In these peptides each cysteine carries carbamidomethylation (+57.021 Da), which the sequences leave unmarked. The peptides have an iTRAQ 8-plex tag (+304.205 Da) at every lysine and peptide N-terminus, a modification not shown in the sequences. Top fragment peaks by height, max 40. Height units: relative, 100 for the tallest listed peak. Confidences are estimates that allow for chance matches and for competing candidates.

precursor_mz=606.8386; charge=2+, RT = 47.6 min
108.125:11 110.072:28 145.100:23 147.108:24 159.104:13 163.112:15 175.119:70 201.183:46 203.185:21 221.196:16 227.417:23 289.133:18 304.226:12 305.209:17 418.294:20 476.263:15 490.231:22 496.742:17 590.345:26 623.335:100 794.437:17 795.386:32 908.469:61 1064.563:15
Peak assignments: 175.119 y1 +R, 476.263 y4 +GLM, 623.335 y5 +F, 795.386 y7 +GD, 418.294 b1 +I, 590.345 b3 +GD, 794.437 b5 +FG, 289.133 y2-NH3
Sequences that fit:
1. IGDFGLMR (0.98)
Mods: only the fixed ones | Molecular formula: C47[13C]7H89N14[15N]O14S | Mass error: -1.1 ppm | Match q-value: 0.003 | Source protein: Activated CDC42 kinase 1 (TNK2, A0A8C2N4Y4) | Organism: Capra hircus | Precursor neutral mass: 1211.663 Da

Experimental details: The biological source of the sample is Capra hircus. Experimental condition: strain: Anhui white goat; material: ovary; itraq mix: prepubertal and pubertal ovaries. The digesting enzyme was trypsin. The data come from Q Exactive HF.